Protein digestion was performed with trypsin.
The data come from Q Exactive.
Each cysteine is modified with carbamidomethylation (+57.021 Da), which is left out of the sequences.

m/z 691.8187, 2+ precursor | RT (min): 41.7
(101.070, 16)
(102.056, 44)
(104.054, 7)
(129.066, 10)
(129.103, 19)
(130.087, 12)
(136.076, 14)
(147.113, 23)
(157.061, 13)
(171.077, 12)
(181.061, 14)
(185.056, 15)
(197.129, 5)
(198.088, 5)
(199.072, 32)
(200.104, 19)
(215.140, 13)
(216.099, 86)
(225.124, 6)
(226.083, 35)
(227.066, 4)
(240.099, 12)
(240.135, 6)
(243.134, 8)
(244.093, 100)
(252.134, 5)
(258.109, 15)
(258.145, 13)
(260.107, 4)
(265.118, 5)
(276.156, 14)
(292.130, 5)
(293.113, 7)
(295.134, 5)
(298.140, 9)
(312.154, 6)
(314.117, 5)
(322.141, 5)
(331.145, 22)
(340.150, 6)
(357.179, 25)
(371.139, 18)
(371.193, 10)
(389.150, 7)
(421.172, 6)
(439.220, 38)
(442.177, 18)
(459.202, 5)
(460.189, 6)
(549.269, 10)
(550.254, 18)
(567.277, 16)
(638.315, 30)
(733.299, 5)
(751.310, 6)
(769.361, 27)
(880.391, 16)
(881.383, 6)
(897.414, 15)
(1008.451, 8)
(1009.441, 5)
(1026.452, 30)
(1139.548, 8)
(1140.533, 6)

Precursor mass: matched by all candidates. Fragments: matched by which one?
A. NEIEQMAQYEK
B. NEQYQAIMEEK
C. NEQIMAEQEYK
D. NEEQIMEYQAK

A fits best. Looking at matched b and y ions, we get 11 for A, 4 for B, 5 for C and 5 for D.

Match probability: 0.99
Ions assigned: 101.070 immonium Q | 102.056 immonium E | 104.054 immonium M | 129.103 y1-H2O | 130.087 y1-NH3 | 136.076 immonium Y | 147.113 y1 | 200.104 AQ internal | 215.140 EI-CO internal | 216.099 a2 | 225.124 EI-H2O internal | 226.083 b2-H2O | 227.066 b2-NH3 | 240.099 EQ-H2O internal | 243.134 EI internal | 244.093 b2 | 258.109 EQ internal | 258.145 y2-H2O | 260.107 QM internal | 265.118 YE-CO internal | 276.156 y2 | 292.130 QY internal | 293.113 YE internal | 331.145 QMA internal | 340.150 b3-NH3 | 357.179 b3 | 371.139 EQM-H2O internal | 371.193 IEQ internal | 389.150 EQM internal | 421.172 QYE internal | 439.220 y3 | 459.202 QMAQ internal | 460.189 EQMA internal | 549.269 y4-H2O | 550.254 y4-NH3 | 567.277 y4 | 638.315 y5 | 769.361 y6 | 880.391 y7-NH3 | 897.414 y7 | 1008.451 y8-H2O | 1009.441 y8-NH3 | 1026.452 y8 | 1139.548 y9